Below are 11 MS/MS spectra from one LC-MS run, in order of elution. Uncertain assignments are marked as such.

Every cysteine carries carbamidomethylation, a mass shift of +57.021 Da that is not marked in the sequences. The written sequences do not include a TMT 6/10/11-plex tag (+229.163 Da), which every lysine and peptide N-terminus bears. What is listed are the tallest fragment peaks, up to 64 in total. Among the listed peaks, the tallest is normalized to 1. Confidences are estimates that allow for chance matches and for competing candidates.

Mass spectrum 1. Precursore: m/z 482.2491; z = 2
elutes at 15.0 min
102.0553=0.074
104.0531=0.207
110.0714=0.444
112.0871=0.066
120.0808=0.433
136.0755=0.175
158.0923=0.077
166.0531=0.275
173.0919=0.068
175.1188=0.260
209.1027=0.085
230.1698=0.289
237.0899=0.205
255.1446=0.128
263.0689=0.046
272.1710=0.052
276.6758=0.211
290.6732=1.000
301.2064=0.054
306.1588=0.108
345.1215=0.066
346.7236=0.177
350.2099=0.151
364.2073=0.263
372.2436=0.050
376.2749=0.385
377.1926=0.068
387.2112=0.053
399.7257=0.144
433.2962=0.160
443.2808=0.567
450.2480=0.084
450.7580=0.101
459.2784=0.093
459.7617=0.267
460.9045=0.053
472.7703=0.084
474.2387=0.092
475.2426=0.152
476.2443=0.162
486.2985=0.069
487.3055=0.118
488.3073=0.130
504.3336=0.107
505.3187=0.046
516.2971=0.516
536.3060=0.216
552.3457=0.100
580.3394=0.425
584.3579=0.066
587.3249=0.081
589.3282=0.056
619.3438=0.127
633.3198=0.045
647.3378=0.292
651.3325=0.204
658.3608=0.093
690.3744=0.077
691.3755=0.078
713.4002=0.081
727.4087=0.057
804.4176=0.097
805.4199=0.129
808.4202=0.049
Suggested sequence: AAAHFAM(ox) (high, 98%)
Modified residues: oxidation on M7
Theoretical neutral mass: 962.4847 Da
Organism: Oceanidesulfovibrio marinus
Order not shown by the fragments: none
Assignments:
mz,ion
166.0531,y1
237.0899,y2
301.2064,b1
372.2436,b2
443.2808,b3
580.3394,b4
290.6732,b4^2
727.4087,b5
364.2073,b5^2
399.7257,b6^2
102.0553,y1-CH4SO
173.0919,y2-CH4SO
552.3457,a4
450.2480,p-CH4SO^2
104.0531,immonium M
110.0714,immonium H
120.0808,immonium F
230.1698,cleaved tag

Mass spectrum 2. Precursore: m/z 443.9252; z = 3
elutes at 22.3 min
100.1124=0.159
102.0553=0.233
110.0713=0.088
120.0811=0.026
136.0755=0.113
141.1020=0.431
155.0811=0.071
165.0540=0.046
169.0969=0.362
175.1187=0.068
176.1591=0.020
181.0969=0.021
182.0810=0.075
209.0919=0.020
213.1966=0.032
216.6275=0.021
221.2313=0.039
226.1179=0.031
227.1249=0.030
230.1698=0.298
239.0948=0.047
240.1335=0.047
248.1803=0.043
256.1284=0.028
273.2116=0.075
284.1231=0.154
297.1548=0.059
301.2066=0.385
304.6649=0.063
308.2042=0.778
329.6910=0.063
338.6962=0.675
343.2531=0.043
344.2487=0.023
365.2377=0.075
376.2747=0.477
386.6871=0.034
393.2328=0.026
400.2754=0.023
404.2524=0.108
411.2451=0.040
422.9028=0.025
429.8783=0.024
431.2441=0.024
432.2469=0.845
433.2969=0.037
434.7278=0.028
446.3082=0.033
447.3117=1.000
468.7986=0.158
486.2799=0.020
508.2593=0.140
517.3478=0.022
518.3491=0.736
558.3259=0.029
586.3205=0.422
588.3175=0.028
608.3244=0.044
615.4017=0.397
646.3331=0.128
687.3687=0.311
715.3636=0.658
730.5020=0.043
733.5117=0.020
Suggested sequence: AMPGEPAAK (high, 99%)
Modified residues: only the fixed ones
Theoretical neutral mass: 1328.7528 Da
Organism: Oceanidesulfovibrio marinus
Order not shown by the fragments: P3-G4
Assignments:
mz,ion
376.2747,y1
447.3117,y2
518.3491,y3
615.4017,y4
308.2042,y4^2
301.2066,b1
432.2469,b2
586.3205,b4
715.3636,b5
273.2116,a1
404.2524,a2
558.3259,a4
687.3687,a5
141.1020,internal PA-CO
155.0811,internal PG
169.0969,internal PA
240.1335,internal PAA
284.1231,internal PGE
102.0553,immonium E
230.1698,cleaved tag

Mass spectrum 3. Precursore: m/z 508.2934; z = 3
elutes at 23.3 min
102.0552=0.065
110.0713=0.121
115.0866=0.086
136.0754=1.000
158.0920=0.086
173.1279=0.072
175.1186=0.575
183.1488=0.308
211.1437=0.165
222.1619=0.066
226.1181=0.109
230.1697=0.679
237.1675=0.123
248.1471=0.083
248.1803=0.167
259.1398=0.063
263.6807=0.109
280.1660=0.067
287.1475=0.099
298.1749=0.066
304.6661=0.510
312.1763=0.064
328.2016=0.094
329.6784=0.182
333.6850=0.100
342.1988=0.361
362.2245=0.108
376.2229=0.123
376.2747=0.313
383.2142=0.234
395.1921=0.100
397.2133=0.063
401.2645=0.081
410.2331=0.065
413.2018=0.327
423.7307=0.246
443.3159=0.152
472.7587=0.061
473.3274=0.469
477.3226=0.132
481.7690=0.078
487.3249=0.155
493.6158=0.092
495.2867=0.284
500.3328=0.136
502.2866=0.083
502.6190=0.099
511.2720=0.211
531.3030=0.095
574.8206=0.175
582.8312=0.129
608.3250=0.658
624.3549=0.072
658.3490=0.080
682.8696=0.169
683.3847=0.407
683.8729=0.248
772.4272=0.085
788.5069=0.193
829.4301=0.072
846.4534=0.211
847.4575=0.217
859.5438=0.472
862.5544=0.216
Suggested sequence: QHYYLDPK selected as M+1 (medium, 70%)
Assignments:
mz,ion
376.2747,y1
473.3274,y2
237.1675,y2^2
495.2867,b2
248.1471,b2^2
658.3490,b3
329.6784,b3^2
110.0713,immonium H
136.0754,immonium Y
230.1697,cleaved tag

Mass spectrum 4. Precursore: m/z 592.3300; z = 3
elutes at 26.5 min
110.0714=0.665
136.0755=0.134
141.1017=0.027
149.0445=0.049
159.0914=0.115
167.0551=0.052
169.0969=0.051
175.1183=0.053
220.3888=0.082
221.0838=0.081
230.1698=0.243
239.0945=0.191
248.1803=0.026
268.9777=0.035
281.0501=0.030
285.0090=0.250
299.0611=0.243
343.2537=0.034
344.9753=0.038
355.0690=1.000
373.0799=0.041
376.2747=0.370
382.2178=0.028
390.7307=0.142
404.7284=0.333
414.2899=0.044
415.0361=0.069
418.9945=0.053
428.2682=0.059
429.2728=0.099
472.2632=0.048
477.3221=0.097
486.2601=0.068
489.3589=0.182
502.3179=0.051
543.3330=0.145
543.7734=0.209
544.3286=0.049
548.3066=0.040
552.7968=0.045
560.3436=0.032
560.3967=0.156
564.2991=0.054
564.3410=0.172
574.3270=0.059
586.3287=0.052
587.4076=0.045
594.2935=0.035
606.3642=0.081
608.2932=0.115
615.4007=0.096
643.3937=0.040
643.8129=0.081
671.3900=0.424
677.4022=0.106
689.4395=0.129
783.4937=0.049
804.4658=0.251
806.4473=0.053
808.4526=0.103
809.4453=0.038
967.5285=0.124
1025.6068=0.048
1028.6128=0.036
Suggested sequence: LAEQHYDEALK (high, 99%)
Modified residues: only the fixed ones
Theoretical neutral mass: 1773.9667 Da
Order not shown by the fragments: none
Assignments:
mz,ion
376.2747,y1
489.3589,y2
560.3967,y3
689.4395,y4
804.4658,y5
967.5285,y6
552.7968,y7^2
343.2537,b1
414.2899,b2
543.3330,b3
671.3900,b4
808.4526,b5
404.7284,b5^2
486.2601,b6^2
543.7734,b7^2
608.2932,b8^2
643.8129,b9^2
643.3937,a4
586.3287,p-H2O^3
110.0714,immonium H
136.0755,immonium Y
230.1698,cleaved tag

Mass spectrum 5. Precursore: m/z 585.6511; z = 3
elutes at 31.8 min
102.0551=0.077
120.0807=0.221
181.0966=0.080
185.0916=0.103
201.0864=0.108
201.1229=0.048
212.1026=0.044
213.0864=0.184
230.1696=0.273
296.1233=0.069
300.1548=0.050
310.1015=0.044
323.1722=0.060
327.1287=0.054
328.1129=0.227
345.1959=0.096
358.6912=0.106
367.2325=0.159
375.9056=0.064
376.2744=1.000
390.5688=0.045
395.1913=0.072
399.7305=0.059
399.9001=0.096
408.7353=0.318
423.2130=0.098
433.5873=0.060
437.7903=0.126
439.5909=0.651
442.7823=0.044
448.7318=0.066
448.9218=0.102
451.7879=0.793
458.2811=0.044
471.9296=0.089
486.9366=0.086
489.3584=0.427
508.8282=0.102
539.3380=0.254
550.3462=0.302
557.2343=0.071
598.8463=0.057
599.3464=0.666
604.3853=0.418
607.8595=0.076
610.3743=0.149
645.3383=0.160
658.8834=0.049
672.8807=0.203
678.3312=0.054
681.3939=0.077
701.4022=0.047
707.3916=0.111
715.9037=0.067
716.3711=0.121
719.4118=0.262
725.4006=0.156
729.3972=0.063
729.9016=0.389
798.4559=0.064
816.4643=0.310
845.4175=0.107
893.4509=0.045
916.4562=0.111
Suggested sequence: EGGTAAEALDAYK selected as M+1 (high, 99%)
Modified residues: only the fixed ones
Theoretical neutral mass: 1752.9300 Da
Organism: Oceanidesulfovibrio marinus
Order not shown by the fragments: E1-A5
Assignments:
mz,ion
376.2744,y1
539.3380,y2
610.3743,y3
725.4006,y4
645.3383,b5
716.3711,b6
845.4175,b7
916.4562,b8
707.3916,y4-H2O
300.1548,internal ALD
102.0551,immonium E
230.1696,cleaved tag

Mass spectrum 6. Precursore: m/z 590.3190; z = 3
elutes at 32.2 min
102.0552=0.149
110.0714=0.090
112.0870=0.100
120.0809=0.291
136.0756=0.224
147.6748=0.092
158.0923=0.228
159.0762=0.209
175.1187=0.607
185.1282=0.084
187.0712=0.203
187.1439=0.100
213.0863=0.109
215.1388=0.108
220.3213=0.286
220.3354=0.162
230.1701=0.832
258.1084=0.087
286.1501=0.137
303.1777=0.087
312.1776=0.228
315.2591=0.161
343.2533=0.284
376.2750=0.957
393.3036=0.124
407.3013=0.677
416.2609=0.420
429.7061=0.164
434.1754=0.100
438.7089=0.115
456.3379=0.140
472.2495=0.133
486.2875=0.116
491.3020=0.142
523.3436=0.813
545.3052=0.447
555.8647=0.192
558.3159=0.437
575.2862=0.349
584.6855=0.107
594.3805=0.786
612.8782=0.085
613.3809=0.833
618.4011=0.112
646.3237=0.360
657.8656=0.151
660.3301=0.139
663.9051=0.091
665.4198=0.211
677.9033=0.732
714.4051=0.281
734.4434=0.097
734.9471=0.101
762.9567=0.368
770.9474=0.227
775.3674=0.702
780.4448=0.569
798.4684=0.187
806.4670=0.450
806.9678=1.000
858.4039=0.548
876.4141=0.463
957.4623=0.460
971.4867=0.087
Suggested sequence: ETDAETLN(deam)AAFK (fairly high, 90%)
Modified residues: deamidation on N8
Theoretical neutral mass: 1767.9296 Da
Organism: Oceanidesulfovibrio marinus
Order not shown by the fragments: E1-D3
Assignments:
mz,ion
376.2750,y1
523.3436,y2
594.3805,y3
665.4198,y4
780.4448,y5
575.2862,b3
646.3237,b4
775.3674,b5
876.4141,b6
858.4039,b6-H2O
971.4867,b7-H2O
258.1084,internal N(deam)AA
102.0552,immonium E
120.0809,immonium F
230.1701,cleaved tag

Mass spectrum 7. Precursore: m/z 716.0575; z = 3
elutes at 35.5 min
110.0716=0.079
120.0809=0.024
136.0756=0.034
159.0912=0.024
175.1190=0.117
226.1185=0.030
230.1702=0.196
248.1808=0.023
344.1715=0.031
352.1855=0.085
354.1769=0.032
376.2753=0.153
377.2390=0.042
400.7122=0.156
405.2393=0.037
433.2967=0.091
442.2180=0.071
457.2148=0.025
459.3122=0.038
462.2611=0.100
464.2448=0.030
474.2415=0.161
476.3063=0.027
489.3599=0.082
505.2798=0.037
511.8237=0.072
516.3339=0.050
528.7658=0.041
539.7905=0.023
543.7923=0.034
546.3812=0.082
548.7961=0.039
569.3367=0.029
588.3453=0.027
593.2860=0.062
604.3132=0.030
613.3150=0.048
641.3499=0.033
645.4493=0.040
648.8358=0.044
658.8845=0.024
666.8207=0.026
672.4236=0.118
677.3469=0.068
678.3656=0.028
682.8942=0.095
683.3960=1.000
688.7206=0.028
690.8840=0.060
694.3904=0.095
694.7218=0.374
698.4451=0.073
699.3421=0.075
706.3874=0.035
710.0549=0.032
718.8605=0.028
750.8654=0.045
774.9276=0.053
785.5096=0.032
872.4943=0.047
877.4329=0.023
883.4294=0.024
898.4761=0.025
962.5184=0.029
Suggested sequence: LALETDHSEAGM(ox)VLGK selected as M+1 (fairly high, 90%)
Modified residues: oxidation on M12
Theoretical neutral mass: 2144.1553 Da
Order not shown by the fragments: L1-D6
Assignments:
mz,ion
376.2753,y1
433.2967,y2
546.3812,y3
645.4493,y4
872.4943,b6
505.2798,b7^2
548.7961,b8^2
613.3150,b9^2
648.8358,b10^2
677.3469,b11^2
750.8654,b12^2
785.5096,y6-CH4SO
539.7905,b8-H2O^2
604.3132,b9-H2O^2
694.3904,p-CH4SO^3
710.0549,p-NH3^3
110.0716,immonium H
230.1702,cleaved tag
694.7218,p-CH4SO^3 M+1

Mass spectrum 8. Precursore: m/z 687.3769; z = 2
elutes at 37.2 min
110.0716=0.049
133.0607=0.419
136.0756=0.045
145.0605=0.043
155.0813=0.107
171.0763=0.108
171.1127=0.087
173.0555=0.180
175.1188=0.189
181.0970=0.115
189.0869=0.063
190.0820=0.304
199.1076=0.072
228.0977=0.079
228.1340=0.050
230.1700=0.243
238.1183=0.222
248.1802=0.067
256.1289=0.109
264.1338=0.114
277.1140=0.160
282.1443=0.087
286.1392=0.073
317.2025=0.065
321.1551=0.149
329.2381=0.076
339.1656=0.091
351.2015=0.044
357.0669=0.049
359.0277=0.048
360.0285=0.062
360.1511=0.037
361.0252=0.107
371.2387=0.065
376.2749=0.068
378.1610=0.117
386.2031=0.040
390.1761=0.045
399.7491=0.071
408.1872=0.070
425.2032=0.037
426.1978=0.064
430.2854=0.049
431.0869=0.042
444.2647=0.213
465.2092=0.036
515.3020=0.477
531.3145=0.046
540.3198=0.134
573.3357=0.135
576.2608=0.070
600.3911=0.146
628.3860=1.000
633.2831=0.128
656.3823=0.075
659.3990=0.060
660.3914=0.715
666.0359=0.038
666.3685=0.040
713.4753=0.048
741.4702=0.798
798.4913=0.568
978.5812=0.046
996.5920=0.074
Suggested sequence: VDAIIGPTTSGN (high, 99%)
Modified residues: only the fixed ones
Theoretical neutral mass: 1372.7401 Da
Order not shown by the fragments: P7-T8
Assignments:
mz,ion
133.0607,y1
190.0820,y2
277.1140,y3
378.1610,y4
576.2608,y6
633.2831,y7
329.2381,b1
444.2647,b2
515.3020,b3
628.3860,b4
741.4702,b5
798.4913,b6
996.5920,b8
173.0555,y2-NH3
360.1511,y4-H2O
978.5812,b8-H2O
600.3911,a4
713.4753,a5
145.0605,internal SG
155.0813,internal GP
171.0763,internal TS-H2O
171.1127,internal IG
181.0970,internal PT-H2O
189.0869,internal TS
199.1076,internal PT
238.1183,internal GPT-H2O
256.1289,internal GPT
230.1700,cleaved tag

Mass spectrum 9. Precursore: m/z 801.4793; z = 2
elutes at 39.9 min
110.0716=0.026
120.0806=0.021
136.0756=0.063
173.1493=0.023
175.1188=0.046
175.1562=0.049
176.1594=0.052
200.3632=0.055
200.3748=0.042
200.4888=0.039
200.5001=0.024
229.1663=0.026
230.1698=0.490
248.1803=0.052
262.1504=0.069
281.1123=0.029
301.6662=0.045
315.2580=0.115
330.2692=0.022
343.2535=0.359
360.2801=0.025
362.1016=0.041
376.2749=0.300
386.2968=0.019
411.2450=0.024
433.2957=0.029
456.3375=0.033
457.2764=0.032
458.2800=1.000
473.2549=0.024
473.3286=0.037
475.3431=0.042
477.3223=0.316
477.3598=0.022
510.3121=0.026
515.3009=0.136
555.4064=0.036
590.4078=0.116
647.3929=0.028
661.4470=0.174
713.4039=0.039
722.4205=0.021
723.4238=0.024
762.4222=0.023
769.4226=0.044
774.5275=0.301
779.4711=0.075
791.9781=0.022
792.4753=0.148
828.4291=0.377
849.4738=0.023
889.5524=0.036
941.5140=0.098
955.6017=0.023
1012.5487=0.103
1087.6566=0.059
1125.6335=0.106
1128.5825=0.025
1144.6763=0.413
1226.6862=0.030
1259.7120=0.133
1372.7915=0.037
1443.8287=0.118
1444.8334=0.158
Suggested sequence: LN(deam)GPTDIAITK (high, 99%)
Modified residues: deamidation on N2
Theoretical neutral mass: 1600.9442 Da
Organism: Oceanidesulfovibrio marinus
Order not shown by the fragments: P4-T5
Assignments:
mz,ion
376.2749,y1
477.3223,y2
590.4078,y3
661.4470,y4
774.5275,y5
889.5524,y6
1087.6566,y8
1144.6763,y9
1259.7120,y10
343.2535,b1
458.2800,b2
515.3009,b3
713.4039,b5
828.4291,b6
941.5140,b7
1012.5487,b8
1125.6335,b9
1226.6862,b10
315.2580,a1
792.4753,p-H2O^2
230.1698,cleaved tag

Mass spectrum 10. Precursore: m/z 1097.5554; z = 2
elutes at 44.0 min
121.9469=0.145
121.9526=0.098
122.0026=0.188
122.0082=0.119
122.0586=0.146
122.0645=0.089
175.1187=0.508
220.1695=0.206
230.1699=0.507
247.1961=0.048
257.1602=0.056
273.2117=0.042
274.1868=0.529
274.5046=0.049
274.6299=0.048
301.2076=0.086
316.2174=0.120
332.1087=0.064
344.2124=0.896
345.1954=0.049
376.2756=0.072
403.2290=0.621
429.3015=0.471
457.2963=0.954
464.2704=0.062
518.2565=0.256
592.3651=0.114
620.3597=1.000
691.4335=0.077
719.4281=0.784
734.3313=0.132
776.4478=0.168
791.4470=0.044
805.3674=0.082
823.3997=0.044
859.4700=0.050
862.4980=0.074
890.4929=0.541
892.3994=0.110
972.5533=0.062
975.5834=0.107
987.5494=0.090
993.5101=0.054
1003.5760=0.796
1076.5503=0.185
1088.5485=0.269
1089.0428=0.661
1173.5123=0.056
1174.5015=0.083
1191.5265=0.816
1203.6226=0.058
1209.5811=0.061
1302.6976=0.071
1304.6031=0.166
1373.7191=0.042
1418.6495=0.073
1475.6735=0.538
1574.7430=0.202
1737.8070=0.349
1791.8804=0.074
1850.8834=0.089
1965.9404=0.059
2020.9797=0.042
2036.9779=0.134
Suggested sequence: NIYVGNLPW(ox)SASEDEVR (medium, 70%)
Assignments:
mz,ion
175.1187,y1
274.1868,y2
403.2290,y3
518.2565,y4
734.3313,y6
805.3674,y7
892.3994,y8
1191.5265,y10
1304.6031,y11
1418.6495,y12
1475.6735,y13
1574.7430,y14
1737.8070,y15
1850.8834,y16
344.2124,b1
457.2963,b2
620.3597,b3
719.4281,b4
776.4478,b5
890.4929,b6
1003.5760,b7
1302.6976,b9
1791.8804,b14
257.1602,y2-NH3
1173.5123,y10-H2O
1174.5015,y10-NH3
316.2174,a1
429.3015,a2
592.3651,a3
691.4335,a4
862.4980,a6
975.5834,a7
1088.5485,p-H2O^2
1089.0428,p-NH3^2
332.1087,internal SED
230.1699,cleaved tag

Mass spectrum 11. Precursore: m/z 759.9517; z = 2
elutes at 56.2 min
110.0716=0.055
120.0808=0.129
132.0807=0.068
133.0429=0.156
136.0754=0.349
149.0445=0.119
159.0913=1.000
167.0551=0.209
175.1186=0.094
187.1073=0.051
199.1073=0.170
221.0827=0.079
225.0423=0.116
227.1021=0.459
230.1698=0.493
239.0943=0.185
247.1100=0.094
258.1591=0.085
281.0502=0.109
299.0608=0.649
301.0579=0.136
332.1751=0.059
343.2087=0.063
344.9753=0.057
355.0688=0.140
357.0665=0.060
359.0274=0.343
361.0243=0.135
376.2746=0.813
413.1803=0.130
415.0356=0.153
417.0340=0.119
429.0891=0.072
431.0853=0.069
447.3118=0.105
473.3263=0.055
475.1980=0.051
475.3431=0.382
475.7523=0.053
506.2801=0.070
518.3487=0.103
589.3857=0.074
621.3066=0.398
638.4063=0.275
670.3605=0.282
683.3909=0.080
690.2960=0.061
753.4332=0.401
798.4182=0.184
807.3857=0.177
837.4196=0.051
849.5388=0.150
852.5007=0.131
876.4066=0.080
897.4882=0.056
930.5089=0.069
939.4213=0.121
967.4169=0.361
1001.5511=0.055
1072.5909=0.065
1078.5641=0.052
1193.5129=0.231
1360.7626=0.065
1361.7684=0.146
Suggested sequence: T(-h2o)LEDFLAAAK (low, 40%); or TLED(-h2o)FLAAAK (very low, 25%); or TLE(-h2o)DFLAAAK (very low, 20%)
Organism: Oceanidesulfovibrio marinus
Assignments, assuming the first:
mz,ion
376.2746,y1
447.3118,y2
518.3487,y3
589.3857,y4
849.5388,y6
670.3605,b4
930.5089,b6
1001.5511,b7
1072.5909,b8
120.0808,immonium F
230.1698,cleaved tag

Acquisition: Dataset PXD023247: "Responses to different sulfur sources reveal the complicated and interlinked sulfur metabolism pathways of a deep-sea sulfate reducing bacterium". The biological source of the sample is Oceanidesulfovibrio marinus. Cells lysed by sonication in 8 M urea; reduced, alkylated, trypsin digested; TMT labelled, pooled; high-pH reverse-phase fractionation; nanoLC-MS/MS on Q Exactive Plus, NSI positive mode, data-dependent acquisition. The enzyme used for digestion was trypsin. Fragment spectra were generated by HCD and measured on Q Exactive Plus.